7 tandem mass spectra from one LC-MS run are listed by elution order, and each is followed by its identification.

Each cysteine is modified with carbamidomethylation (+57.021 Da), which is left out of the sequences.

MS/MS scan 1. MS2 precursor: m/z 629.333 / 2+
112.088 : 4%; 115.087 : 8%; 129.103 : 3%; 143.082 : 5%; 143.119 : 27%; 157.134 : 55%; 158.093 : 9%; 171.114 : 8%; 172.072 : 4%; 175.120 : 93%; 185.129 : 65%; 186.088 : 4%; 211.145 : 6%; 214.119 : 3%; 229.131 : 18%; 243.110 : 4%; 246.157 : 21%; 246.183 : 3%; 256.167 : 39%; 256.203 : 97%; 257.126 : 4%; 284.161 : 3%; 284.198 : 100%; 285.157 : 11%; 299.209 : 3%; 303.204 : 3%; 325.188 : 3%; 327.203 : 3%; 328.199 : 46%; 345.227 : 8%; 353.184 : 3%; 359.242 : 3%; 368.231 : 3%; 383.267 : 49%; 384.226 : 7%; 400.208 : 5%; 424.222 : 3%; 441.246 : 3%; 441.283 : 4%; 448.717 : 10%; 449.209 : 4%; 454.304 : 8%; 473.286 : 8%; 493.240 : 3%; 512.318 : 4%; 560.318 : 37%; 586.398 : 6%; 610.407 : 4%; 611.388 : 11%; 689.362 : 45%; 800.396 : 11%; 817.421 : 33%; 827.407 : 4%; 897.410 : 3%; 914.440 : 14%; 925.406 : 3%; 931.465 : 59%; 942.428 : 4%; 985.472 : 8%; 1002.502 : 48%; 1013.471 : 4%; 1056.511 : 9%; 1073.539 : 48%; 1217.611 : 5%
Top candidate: ALAANQESNIAR, high, 99%
Modified residues: none
Explained intensity: 59%
Protein's organism: Homo sapiens
Neutral mass: 1256.651 Da
What each peak is:
112.088 : 4% (immonium R-NH3); 115.087 : 8% (internal AA-CO); 129.103 : 3% (?); 143.082 : 5% (internal AA); 143.119 : 27% (?); 157.134 : 55% (a2); 158.093 : 9% (y1-NH3); 171.114 : 8% (?); 172.072 : 4% (?); 175.120 : 93% (y1); 185.129 : 65% (b2); 186.088 : 4% (internal AN); 211.145 : 6% (?); 214.119 : 3% (?); 229.131 : 18% (y2-NH3); 243.110 : 4% (internal NQ); 246.157 : 21% (y2); 246.183 : 3% (?); 256.167 : 39% (b3); 256.203 : 97% (?); 257.126 : 4% (internal AAN); 284.161 : 3% (?); 284.198 : 100% (?); 285.157 : 11% (?); 299.209 : 3% (a4); 303.204 : 3% (?); 325.188 : 3% (?); 327.203 : 3% (b4); 328.199 : 46% (?); 345.227 : 8% (?); 353.184 : 3% (?); 359.242 : 3% (y3); 368.231 : 3% (?); 383.267 : 49% (?); 384.226 : 7% (?); 400.208 : 5% (y7-H2O²⁺); 424.222 : 3% (b5-NH3); 441.246 : 3% (b5); 441.283 : 4% (?); 448.717 : 10% (?); 449.209 : 4% (?); 454.304 : 8% (?); 473.286 : 8% (y4); 493.240 : 3% (y9-NH3²⁺); 512.318 : 4% (?); 560.318 : 37% (y5); 586.398 : 6% (?); 610.407 : 4% (?); 611.388 : 11% (?); 689.362 : 45% (y6); 800.396 : 11% (y7-NH3); 817.421 : 33% (y7); 827.407 : 4% (?); 897.410 : 3% (?); 914.440 : 14% (y8-NH3); 925.406 : 3% (?); 931.465 : 59% (y8); 942.428 : 4% (?); 985.472 : 8% (y9-NH3); 1002.502 : 48% (y9); 1013.471 : 4% (?); 1056.511 : 9% (y10-NH3); 1073.539 : 48% (y10); 1217.611 : 5% (?)

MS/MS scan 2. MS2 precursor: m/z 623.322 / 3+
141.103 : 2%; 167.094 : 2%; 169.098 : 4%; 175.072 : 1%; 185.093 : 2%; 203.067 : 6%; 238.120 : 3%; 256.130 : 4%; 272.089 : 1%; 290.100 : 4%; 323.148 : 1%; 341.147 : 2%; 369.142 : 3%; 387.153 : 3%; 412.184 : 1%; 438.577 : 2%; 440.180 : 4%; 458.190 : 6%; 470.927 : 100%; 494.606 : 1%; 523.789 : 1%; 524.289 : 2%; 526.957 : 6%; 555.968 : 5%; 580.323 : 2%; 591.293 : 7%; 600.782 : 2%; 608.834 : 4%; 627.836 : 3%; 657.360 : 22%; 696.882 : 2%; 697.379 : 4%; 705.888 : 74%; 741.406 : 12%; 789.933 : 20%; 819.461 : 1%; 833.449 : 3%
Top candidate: SDSPAPPGPQAGPPSRPPR, fairly high, 90%
Modified residues: none
Explained intensity: 61%
Protein's organism: Homo sapiens
Neutral mass: 1866.944 Da
What each peak is:
141.103 : 2% (internal PA-CO); 167.094 : 2% (?); 169.098 : 4% (internal PA); 175.072 : 1% (a2); 185.093 : 2% (internal SP); 203.067 : 6% (b2); 238.120 : 3% (internal SPA-H2O); 256.130 : 4% (internal SPA); 272.089 : 1% (b3-H2O); 290.100 : 4% (b3); 323.148 : 1% (?); 341.147 : 2% (?); 369.142 : 3% (b4-H2O); 387.153 : 3% (b4); 412.184 : 1% (?); 438.577 : 2% (?); 440.180 : 4% (b5-H2O); 458.190 : 6% (b5); 470.927 : 100% (?); 494.606 : 1% (?); 523.789 : 1% (?); 524.289 : 2% (?); 526.957 : 6% (y16³⁺); 555.968 : 5% (y17³⁺); 580.323 : 2% (y11²⁺); 591.293 : 7% (?); 600.782 : 2% (?); 608.834 : 4% (y12²⁺); 627.836 : 3% (?); 657.360 : 22% (y13²⁺); 696.882 : 2% (y14-H2O²⁺); 697.379 : 4% (y14-NH3²⁺); 705.888 : 74% (y14²⁺); 741.406 : 12% (y15²⁺); 789.933 : 20% (y16²⁺); 819.461 : 1% (?); 833.449 : 3% (y17²⁺)

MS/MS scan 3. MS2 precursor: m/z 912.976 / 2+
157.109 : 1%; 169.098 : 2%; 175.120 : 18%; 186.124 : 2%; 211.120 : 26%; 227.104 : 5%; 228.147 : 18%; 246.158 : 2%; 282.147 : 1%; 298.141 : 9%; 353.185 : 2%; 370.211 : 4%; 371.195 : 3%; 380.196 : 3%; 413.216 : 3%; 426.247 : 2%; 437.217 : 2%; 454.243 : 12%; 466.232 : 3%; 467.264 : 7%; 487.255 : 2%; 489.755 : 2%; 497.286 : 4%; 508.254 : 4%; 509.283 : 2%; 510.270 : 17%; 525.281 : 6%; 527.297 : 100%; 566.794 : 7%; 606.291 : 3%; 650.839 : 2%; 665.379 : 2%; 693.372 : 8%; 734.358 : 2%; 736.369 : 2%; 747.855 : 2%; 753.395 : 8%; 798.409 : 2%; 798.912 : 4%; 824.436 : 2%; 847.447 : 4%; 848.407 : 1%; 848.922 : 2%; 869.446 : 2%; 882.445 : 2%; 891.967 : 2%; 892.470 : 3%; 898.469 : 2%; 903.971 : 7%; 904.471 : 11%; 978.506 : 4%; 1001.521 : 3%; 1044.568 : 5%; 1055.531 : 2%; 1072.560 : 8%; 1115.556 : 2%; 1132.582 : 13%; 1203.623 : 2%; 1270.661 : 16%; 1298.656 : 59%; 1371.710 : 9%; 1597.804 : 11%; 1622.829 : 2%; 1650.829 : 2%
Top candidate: ARPEAPAPGPGAPEPPSAR, high, 99%
Modified residues: none
Explained intensity: 91%
Protein's organism: Homo sapiens
Neutral mass: 1823.937 Da
What each peak is:
157.109 : 1% (y1-H2O); 169.098 : 2% (internal AP); 175.120 : 18% (y1); 186.124 : 2% (?); 211.120 : 26% (b2-NH3); 227.104 : 5% (internal PE); 228.147 : 18% (b2); 246.158 : 2% (y2); 282.147 : 1% (internal PPS); 298.141 : 9% (internal PEA); 353.185 : 2% (internal PPSA); 370.211 : 4% (?); 371.195 : 3% (?); 380.196 : 3% (internal PGPGA); 413.216 : 3% (y4-NH3); 426.247 : 2% (a4); 437.217 : 2% (b4-NH3); 454.243 : 12% (b4); 466.232 : 3% (internal PEAPA); 467.264 : 7% (?); 487.255 : 2% (?); 489.755 : 2% (y10²⁺); 497.286 : 4% (a5); 508.254 : 4% (b5-NH3); 509.283 : 2% (y5-H2O); 510.270 : 17% (y5-NH3); 525.281 : 6% (b5); 527.297 : 100% (y5); 566.794 : 7% (y12²⁺); 606.291 : 3% (?); 650.839 : 2% (y14²⁺); 665.379 : 2% (a7); 693.372 : 8% (b7); 734.358 : 2% (?); 736.369 : 2% (y7-NH3); 747.855 : 2% (?); 753.395 : 8% (y7); 798.409 : 2% (?); 798.912 : 4% (?); 824.436 : 2% (y8); 847.447 : 4% (b9); 848.407 : 1% (?); 848.922 : 2% (?); 869.446 : 2% (?); 882.445 : 2% (?); 891.967 : 2% (?); 892.470 : 3% (?); 898.469 : 2% (?); 903.971 : 7% (parent-H2O²⁺); 904.471 : 11% (parent-NH3²⁺); 978.506 : 4% (y10); 1001.521 : 3% (b11); 1044.568 : 5% (a12); 1055.531 : 2% (b12-NH3); 1072.560 : 8% (b12); 1115.556 : 2% (y12-NH3); 1132.582 : 13% (y12); 1203.623 : 2% (y13); 1270.661 : 16% (a14); 1298.656 : 59% (b14); 1371.710 : 9% (y15); 1597.804 : 11% (y17); 1622.829 : 2% (a18); 1650.829 : 2% (b18)

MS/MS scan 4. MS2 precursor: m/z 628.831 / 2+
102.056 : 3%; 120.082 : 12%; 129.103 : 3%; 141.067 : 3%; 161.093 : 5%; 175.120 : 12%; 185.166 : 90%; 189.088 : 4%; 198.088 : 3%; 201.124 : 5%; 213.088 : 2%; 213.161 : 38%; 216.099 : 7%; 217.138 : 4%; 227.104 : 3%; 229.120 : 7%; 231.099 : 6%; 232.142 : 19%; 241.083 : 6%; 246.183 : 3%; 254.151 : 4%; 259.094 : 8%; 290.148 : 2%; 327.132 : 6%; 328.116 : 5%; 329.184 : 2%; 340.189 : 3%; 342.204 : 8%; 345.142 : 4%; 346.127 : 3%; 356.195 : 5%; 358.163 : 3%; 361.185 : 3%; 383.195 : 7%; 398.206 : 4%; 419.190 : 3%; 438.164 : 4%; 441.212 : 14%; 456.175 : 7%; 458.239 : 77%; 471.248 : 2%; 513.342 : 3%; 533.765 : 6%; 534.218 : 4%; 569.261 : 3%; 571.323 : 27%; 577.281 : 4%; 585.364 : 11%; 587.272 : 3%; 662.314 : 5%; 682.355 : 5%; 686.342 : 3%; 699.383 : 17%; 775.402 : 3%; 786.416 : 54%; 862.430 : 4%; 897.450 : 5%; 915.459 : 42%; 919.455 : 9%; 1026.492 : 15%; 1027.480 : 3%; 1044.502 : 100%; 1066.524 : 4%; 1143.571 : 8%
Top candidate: LVEESQLPEGR, high, 99%
Modified residues: none
Explained intensity: 82%
Protein's organism: Homo sapiens
Neutral mass: 1255.647 Da
What each peak is:
102.056 : 3% (immonium E); 120.082 : 12% (?); 129.103 : 3% (?); 141.067 : 3% (?); 161.093 : 5% (?); 175.120 : 12% (y1); 185.166 : 90% (a2); 189.088 : 4% (?); 198.088 : 3% (internal SQ-H2O); 201.124 : 5% (internal VE-CO); 213.088 : 2% (?); 213.161 : 38% (b2); 216.099 : 7% (internal SQ); 217.138 : 4% (?); 227.104 : 3% (internal PE); 229.120 : 7% (internal VE); 231.099 : 6% (internal EE-CO); 232.142 : 19% (y2); 241.083 : 6% (internal EE-H2O); 246.183 : 3% (?); 254.151 : 4% (?); 259.094 : 8% (internal EE); 290.148 : 2% (?); 327.132 : 6% (internal ESQ-H2O); 328.116 : 5% (internal EES-H2O); 329.184 : 2% (internal SQL); 340.189 : 3% (internal LPE); 342.204 : 8% (b3); 345.142 : 4% (internal ESQ); 346.127 : 3% (internal EES); 356.195 : 5% (?); 358.163 : 3% (internal VEE); 361.185 : 3% (y3); 383.195 : 7% (?); 398.206 : 4% (?); 419.190 : 3% (?); 438.164 : 4% (?); 441.212 : 14% (y4-NH3); 456.175 : 7% (?); 458.239 : 77% (y4); 471.248 : 2% (b4); 513.342 : 3% (?); 533.765 : 6% (?); 534.218 : 4% (?); 569.261 : 3% (?); 571.323 : 27% (y5); 577.281 : 4% (?); 585.364 : 11% (?); 587.272 : 3% (?); 662.314 : 5% (?); 682.355 : 5% (y6-NH3); 686.342 : 3% (b6); 699.383 : 17% (y6); 775.402 : 3% (?); 786.416 : 54% (y7); 862.430 : 4% (?); 897.450 : 5% (y8-H2O); 915.459 : 42% (y8); 919.455 : 9% (?); 1026.492 : 15% (y9-H2O); 1027.480 : 3% (y9-NH3); 1044.502 : 100% (y9); 1066.524 : 4% (?); 1143.571 : 8% (y10)
Probably co-isolated: TSFGSLKDEDR [z=2] - b2 189.09, y2 290.15, y3 419.19, y4 534.22, y5 662.31, y6 775.40, y7 862.43, y8 919.46, y9 1066.52

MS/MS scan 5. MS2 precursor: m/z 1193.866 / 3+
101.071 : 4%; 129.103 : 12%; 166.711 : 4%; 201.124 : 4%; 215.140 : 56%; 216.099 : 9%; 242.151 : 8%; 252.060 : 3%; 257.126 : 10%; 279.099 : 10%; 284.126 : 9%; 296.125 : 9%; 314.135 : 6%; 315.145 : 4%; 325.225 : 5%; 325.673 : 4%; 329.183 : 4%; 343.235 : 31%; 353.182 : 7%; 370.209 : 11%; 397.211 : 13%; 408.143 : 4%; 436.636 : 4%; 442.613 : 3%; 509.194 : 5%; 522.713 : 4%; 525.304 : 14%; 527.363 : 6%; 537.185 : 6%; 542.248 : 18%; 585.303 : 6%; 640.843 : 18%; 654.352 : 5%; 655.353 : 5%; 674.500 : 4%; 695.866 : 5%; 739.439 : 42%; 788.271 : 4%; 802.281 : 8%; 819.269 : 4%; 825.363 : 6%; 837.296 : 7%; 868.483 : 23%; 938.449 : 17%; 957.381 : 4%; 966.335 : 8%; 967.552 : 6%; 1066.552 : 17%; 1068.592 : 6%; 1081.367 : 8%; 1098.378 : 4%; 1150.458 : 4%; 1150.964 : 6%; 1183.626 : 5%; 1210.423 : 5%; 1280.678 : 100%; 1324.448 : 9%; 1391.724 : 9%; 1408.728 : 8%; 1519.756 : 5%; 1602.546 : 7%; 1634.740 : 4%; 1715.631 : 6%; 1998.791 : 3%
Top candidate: YDEEGGGEEDQDYDLSQLQQPDTVEPDAIKPV, high, 99%
Modified residues: none
Explained intensity: 77%
Protein's organism: Homo sapiens
Neutral mass: 3578.576 Da
What each peak is:
101.071 : 4% (immonium Q); 129.103 : 12% (?); 166.711 : 4% (?); 201.124 : 4% (internal LS); 215.140 : 56% (y2); 216.099 : 9% (internal SQ); 242.151 : 8% (internal QL); 252.060 : 3% (?); 257.126 : 10% (internal QQ); 279.099 : 10% (b2); 284.126 : 9% (internal PDA); 296.125 : 9% (internal PDT-H2O); 314.135 : 6% (internal PDT); 315.145 : 4% (?); 325.225 : 5% (y3-H2O); 325.673 : 4% (?); 329.183 : 4% (internal LSQ); 343.235 : 31% (y3); 353.182 : 7% (?); 370.209 : 11% (internal QLQ); 397.211 : 13% (internal PDAI); 408.143 : 4% (b3); 436.636 : 4% (?); 442.613 : 3% (?); 509.194 : 5% (?); 522.713 : 4% (?); 525.304 : 14% (internal PDAIK); 527.363 : 6% (y5); 537.185 : 6% (b4); 542.248 : 18% (internal PDTVE); 585.303 : 6% (?); 640.843 : 18% (y12²⁺); 654.352 : 5% (?); 655.353 : 5% (?); 674.500 : 4% (?); 695.866 : 5% (y13-H2O²⁺); 739.439 : 42% (y7); 788.271 : 4% (?); 802.281 : 8% (?); 819.269 : 4% (?); 825.363 : 6% (?); 837.296 : 7% (b8); 868.483 : 23% (y8); 938.449 : 17% (?); 957.381 : 4% (?); 966.335 : 8% (b9); 967.552 : 6% (y9); 1066.552 : 17% (?); 1068.592 : 6% (y10); 1081.367 : 8% (b10); 1098.378 : 4% (?); 1150.458 : 4% (?); 1150.964 : 6% (?); 1183.626 : 5% (y11); 1210.423 : 5% (?); 1280.678 : 100% (y12); 1324.448 : 9% (b12); 1391.724 : 9% (y13-NH3); 1408.728 : 8% (y13); 1519.756 : 5% (y14-NH3); 1602.546 : 7% (b14); 1634.740 : 4% (?); 1715.631 : 6% (b15); 1998.791 : 3% (?)

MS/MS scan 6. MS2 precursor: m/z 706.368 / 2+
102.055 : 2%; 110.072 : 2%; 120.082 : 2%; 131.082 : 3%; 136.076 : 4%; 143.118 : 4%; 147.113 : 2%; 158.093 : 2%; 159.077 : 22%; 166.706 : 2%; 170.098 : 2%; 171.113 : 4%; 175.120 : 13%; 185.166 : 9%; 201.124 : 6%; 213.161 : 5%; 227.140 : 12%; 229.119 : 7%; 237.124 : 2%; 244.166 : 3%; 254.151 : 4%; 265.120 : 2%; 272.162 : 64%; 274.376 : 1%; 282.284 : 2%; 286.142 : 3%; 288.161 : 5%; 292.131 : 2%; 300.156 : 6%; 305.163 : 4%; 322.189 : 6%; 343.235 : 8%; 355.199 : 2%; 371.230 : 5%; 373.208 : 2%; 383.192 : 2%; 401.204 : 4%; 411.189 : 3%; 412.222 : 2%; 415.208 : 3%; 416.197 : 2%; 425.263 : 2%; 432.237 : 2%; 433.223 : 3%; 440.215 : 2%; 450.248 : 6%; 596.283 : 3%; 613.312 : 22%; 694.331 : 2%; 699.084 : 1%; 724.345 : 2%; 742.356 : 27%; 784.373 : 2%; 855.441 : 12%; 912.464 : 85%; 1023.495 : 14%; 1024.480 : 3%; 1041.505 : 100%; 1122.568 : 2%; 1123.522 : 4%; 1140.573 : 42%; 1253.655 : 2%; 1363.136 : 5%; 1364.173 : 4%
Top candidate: TGLVEGLEYQFR, high, 99%
Modified residues: none
Explained intensity: 88%
Protein's organism: Homo sapiens
Neutral mass: 1410.721 Da
What each peak is:
102.055 : 2% (immonium E); 110.072 : 2% (?); 120.082 : 2% (immonium F); 131.082 : 3% (a2); 136.076 : 4% (immonium Y); 143.118 : 4% (internal GL-CO); 147.113 : 2% (?); 158.093 : 2% (y1-NH3); 159.077 : 22% (b2); 166.706 : 2% (?); 170.098 : 2% (?); 171.113 : 4% (internal GL); 175.120 : 13% (y1); 185.166 : 9% (internal LV-CO); 201.124 : 6% (internal VE-CO); 213.161 : 5% (internal LV); 227.140 : 12% (?); 229.119 : 7% (internal VE); 237.124 : 2% (?); 244.166 : 3% (a3); 254.151 : 4% (b3-H2O); 265.120 : 2% (?); 272.162 : 64% (b3); 274.376 : 1% (?); 282.284 : 2% (?); 286.142 : 3% (internal VEG); 288.161 : 5% (?); 292.131 : 2% (internal YQ); 300.156 : 6% (internal EGL); 305.163 : 4% (y2-NH3); 322.189 : 6% (y2); 343.235 : 8% (a4); 355.199 : 2% (?); 371.230 : 5% (b4); 373.208 : 2% (?); 383.192 : 2% (?); 401.204 : 4% (?); 411.189 : 3% (?); 412.222 : 2% (?); 415.208 : 3% (?); 416.197 : 2% (?); 425.263 : 2% (?); 432.237 : 2% (y3-H2O); 433.223 : 3% (y3-NH3); 440.215 : 2% (?); 450.248 : 6% (y3); 596.283 : 3% (y4-NH3); 613.312 : 22% (y4); 694.331 : 2% (?); 699.084 : 1% (?); 724.345 : 2% (y5-H2O); 742.356 : 27% (y5); 784.373 : 2% (?); 855.441 : 12% (y6); 912.464 : 85% (y7); 1023.495 : 14% (y8-H2O); 1024.480 : 3% (y8-NH3); 1041.505 : 100% (y8); 1122.568 : 2% (y9-H2O); 1123.522 : 4% (?); 1140.573 : 42% (y9); 1253.655 : 2% (y10); 1363.136 : 5% (?); 1364.173 : 4% (?)

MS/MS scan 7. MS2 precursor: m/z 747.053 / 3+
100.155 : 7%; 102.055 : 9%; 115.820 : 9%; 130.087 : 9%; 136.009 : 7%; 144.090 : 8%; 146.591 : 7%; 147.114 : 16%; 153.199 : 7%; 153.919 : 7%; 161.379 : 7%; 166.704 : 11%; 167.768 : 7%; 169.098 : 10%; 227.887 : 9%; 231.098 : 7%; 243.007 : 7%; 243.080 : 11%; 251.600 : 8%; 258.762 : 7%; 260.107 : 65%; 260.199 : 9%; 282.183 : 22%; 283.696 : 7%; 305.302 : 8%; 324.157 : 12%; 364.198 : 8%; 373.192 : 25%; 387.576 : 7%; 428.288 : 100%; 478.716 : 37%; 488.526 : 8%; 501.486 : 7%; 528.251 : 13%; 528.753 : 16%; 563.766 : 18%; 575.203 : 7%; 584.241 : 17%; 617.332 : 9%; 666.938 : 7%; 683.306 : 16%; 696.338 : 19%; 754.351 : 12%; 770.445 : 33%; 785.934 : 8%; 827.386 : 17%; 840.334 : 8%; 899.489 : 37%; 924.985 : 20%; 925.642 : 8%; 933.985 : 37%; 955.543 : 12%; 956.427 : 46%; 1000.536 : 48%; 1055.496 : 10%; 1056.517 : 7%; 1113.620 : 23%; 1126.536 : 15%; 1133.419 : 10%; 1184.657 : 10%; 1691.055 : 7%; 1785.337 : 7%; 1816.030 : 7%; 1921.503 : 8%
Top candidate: VCLPPEMEVALTEDQVPALK, high, 99%
Modified residues: only the fixed ones
Explained intensity: 63%
Protein's organism: Homo sapiens
Neutral mass: 2238.137 Da
What each peak is:
100.155 : 7% (?); 102.055 : 9% (immonium E); 115.820 : 9% (?); 130.087 : 9% (y1-NH3); 136.009 : 7% (?); 144.090 : 8% (?); 146.591 : 7% (?); 147.114 : 16% (y1); 153.199 : 7% (?); 153.919 : 7% (?); 161.379 : 7% (?); 166.704 : 11% (?); 167.768 : 7% (?); 169.098 : 10% (internal PA); 227.887 : 9% (?); 231.098 : 7% (internal TE); 243.007 : 7% (?); 243.080 : 11% (?); 251.600 : 8% (?); 258.762 : 7% (?); 260.107 : 65% (b2); 260.199 : 9% (y2); 282.183 : 22% (internal PAL); 283.696 : 7% (?); 305.302 : 8% (?); 324.157 : 12% (internal PPE); 364.198 : 8% (?); 373.192 : 25% (b3); 387.576 : 7% (?); 428.288 : 100% (y4); 478.716 : 37% (?); 488.526 : 8% (?); 501.486 : 7% (?); 528.251 : 13% (?); 528.753 : 16% (?); 563.766 : 18% (?); 575.203 : 7% (?); 584.241 : 17% (internal PPEME); 617.332 : 9% (?); 666.938 : 7% (?); 683.306 : 16% (internal PPEMEV); 696.338 : 19% (b6); 754.351 : 12% (?); 770.445 : 33% (y7); 785.934 : 8% (?); 827.386 : 17% (b7); 840.334 : 8% (?); 899.489 : 37% (y8); 924.985 : 20% (y17-H2O²⁺); 925.642 : 8% (?); 933.985 : 37% (y17²⁺); 955.543 : 12% (?); 956.427 : 46% (b8); 1000.536 : 48% (y9); 1055.496 : 10% (b9); 1056.517 : 7% (?); 1113.620 : 23% (y10); 1126.536 : 15% (b10); 1133.419 : 10% (?); 1184.657 : 10% (y11); 1691.055 : 7% (?); 1785.337 : 7% (?); 1816.030 : 7% (?); 1921.503 : 8% (?)

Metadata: The sample was sourced from Homo sapiens. Experimental condition: clinical group: histologically normal; time: adult; material: heart; extract: basic reversed-phase peptide fractionation; method: basic reversed-phase fractionation, LTQ Orbitrap Velos; fraction: 13. Fragmentation: HCD.